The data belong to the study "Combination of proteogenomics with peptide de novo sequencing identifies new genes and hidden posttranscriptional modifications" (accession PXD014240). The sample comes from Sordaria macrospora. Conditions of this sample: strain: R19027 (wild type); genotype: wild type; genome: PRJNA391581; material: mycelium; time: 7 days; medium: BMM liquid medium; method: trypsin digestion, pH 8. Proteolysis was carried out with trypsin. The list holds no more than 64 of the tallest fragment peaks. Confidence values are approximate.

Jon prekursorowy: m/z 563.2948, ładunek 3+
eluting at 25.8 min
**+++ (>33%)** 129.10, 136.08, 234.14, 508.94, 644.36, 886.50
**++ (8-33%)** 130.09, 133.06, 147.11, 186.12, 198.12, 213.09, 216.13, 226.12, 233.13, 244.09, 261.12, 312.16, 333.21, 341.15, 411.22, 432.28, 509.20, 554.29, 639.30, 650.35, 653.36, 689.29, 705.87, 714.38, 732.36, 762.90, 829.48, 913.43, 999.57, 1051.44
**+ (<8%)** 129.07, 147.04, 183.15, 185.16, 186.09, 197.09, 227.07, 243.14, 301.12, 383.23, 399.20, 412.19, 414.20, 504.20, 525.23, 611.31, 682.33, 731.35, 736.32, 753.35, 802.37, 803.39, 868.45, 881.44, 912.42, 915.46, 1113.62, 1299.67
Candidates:
1) YPQDANLGGKPDVVSK: 99%
Modifications: none
Formula: C74H118N20O25
Calculated mass: 1686.8577 Da
Backbone bonds with an ion: 13 of 15
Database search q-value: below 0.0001
Protein: Nucleoporin-interacting protein NIC96 (SMACR_02409, A0A8S8ZKL7)
Residues whose order the peaks leave open: G9-K10, P11-D12
Peak assignments: 644.36 y(6); 136.08 Imm-Y; 129.10 y(1)-H2O; 886.50 y(9); 234.14 y(2); 508.94 y(15)³⁺; 147.11 y(1); 226.12 internal PQ; 341.15 internal PQD; 233.13 a(2); 333.21 y(3); 312.16 internal PDV; 714.38 y(14)²⁺; 689.29 b(6); 186.12 internal GK; 432.28 y(4); 650.35 y(13)²⁺; 705.87 y(14)-NH3²⁺; 829.48 y(8); 213.09 internal PD; 411.22 internal PDVV; 762.90 y(15)²⁺; 216.13 y(2)-H2O; 130.09 y(1)-NH3; 261.12 b(2); 244.09 internal QD; 198.12 internal PQ-CO; 301.12 internal DAN; 243.14 internal GGK; 1113.62 y(11); 186.09 internal AN; 802.37 b(7); 414.20 internal DANL; 504.20 b(4)